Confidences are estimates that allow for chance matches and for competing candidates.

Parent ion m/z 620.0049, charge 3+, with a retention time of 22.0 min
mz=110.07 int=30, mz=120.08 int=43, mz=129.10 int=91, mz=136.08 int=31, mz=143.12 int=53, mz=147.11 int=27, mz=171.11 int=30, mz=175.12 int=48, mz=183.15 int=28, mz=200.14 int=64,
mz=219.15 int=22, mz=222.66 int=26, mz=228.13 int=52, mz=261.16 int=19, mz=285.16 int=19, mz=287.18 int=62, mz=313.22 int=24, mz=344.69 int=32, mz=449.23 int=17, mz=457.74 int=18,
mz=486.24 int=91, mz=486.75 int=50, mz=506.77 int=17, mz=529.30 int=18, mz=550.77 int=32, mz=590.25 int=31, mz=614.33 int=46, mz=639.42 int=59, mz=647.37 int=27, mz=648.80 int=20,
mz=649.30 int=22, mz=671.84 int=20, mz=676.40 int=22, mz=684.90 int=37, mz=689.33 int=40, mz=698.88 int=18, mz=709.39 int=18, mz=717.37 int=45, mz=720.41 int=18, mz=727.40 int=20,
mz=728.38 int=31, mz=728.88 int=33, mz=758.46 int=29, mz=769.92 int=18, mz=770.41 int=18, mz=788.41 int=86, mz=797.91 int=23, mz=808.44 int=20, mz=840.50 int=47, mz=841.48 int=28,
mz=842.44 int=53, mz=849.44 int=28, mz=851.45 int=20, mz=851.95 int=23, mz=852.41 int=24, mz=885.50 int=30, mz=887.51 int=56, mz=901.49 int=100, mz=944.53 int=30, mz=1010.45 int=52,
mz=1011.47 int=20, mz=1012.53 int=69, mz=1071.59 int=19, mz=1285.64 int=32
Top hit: FVRLIEEGPEDELRR
Certainty: 99%
Modified residues: none
Formula: C81H132N24O26
Calculated monoisotopic mass: 1856.9745 Da
Intensity explained: 33%
Measured neutral mass: 1856.993 Da
Stretches of unproven order: F1-R3, I5-E6, P9-E10, L13-R14
Peak assignments:
imm. F	120.08
y1	175.12
a2	219.15
y3^2	222.66
y4^2	287.18
y5^2	344.69
y7-NH3^2	449.23
y7^2	457.74
y8^2	486.24
y9^2	550.77
prec-NH3^3	614.33
y11^2	671.84
y12^2	728.38
y12^2 iso1	728.88
b6	758.46
y13-NH3^2	797.91
b14^2	842.44
b7	887.51
b8	944.53
b11	1285.64

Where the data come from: Sample organism: Acididesulfobacillus acetoxydans. Sample details: strain: DSM 29876; material: cells; medium: anoxic basal medium with glycerol and yeast extract; time: mid-exponential phase; treatment: sulfate as electron acceptor (20 mM sulfate). Proteins were digested with trypsin. Precursors were fragmented using HCD; instrument: Orbitrap Exploris 480.